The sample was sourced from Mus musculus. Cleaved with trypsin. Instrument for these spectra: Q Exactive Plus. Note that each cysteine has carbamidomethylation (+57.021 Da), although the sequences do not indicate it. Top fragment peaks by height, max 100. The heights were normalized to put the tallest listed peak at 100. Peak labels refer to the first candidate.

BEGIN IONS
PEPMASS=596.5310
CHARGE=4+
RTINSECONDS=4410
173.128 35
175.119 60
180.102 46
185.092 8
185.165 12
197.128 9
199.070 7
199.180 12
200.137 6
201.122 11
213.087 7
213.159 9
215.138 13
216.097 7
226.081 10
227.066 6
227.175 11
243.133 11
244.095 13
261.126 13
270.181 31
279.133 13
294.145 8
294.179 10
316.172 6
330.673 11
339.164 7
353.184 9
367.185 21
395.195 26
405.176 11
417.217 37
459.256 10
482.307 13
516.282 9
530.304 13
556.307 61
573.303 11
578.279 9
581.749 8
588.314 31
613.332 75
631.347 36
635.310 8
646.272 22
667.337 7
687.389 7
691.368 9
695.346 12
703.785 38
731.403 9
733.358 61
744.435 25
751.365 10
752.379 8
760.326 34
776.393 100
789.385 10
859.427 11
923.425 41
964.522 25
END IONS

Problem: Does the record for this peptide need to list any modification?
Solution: None to report.

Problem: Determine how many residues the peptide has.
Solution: Its length is 19 residues.

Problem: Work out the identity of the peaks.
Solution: 175.119 = y1 +R, 330.673 = y5(2+), 789.385 = y6 +E, 395.195 = y6(2+), 581.749 = y9(2+) +EED, 646.272 = y10(2+) +E, 703.785 = y11(2+) +D, 760.326 = y12(2+) +L, 244.095 = b2 +EN, 751.365 = b6, 226.081 = b2-H2O, 227.066 = b2-NH3, 339.164 = b3-H2O, 733.358 = b6-H2O, 367.185 = b6-H2O(2+), 216.097 = a2

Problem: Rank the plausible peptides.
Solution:
* ENIKEHLLDEEEDEEEARR (confidence 99%)